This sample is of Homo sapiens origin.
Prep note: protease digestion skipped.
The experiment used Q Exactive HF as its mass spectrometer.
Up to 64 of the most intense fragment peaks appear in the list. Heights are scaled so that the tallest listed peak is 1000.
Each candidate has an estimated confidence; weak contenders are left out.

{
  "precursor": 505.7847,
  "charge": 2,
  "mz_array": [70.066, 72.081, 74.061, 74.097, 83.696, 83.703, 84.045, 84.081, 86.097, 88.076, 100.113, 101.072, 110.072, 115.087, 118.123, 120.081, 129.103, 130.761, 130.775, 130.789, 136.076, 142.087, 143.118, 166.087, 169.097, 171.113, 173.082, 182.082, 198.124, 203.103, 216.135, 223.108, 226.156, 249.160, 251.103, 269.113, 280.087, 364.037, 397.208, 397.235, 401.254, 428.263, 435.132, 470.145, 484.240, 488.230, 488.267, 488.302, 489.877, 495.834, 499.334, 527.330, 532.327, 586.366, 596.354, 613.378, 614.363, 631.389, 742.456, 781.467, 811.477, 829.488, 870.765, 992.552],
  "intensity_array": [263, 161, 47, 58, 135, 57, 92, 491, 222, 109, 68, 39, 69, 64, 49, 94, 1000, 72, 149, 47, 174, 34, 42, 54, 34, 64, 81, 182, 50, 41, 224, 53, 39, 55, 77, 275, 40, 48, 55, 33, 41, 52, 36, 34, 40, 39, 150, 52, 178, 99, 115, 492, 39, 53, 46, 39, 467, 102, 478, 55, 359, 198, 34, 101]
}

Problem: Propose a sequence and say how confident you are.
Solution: RASLVSKSY
Assignment confidence: 99%

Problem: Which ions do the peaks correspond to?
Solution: [(72.081, "imm V"), (84.081, "imm K-NH3"), (86.097, "imm L/I"), (136.076, "imm Y"), (182.082, "y1"), (251.103, "y2-H2O"), (269.113, "y2"), (397.208, "y3"), (428.263, "b4"), (484.240, "y4"), (499.334, "a5"), (527.330, "b5"), (586.366, "a6"), (596.354, "b6-H2O"), (614.363, "b6"), (742.456, "b7"), (811.477, "b8-H2O"), (829.488, "b8")]

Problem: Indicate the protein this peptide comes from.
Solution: Thymocyte selection-associated high mobility group box protein TOX (TOX, O94900), residues 329 to 337.